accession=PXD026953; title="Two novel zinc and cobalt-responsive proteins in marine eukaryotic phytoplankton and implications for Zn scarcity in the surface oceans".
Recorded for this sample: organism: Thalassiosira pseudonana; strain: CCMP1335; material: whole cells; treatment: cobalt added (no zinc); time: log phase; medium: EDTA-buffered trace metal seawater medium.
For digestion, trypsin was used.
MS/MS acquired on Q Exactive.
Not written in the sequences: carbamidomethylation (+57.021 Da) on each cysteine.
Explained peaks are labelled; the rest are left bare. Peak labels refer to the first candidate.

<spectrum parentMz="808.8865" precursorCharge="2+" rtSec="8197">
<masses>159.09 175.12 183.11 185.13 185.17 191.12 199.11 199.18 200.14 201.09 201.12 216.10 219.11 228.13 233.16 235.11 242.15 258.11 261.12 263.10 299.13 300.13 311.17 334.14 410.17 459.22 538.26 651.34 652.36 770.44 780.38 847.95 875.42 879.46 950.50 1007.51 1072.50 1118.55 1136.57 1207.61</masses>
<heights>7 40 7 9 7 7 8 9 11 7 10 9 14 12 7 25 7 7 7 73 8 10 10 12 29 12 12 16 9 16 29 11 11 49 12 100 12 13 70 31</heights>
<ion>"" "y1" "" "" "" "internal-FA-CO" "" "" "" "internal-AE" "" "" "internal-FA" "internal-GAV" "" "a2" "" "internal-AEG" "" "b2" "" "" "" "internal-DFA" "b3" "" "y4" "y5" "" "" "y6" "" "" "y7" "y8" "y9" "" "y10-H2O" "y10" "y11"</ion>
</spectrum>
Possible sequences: {"FDFAEGAVELYAER": "99%"}
PTMs: none; Theoretical neutral mass: 1615.7518 Da; Share of listed intensity explained: 74%; Cleavages seen: 10 of 13; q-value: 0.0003; Precursor neutral mass: 1615.758 Da; Order not shown by the fragments: F1-D2, Y11-E13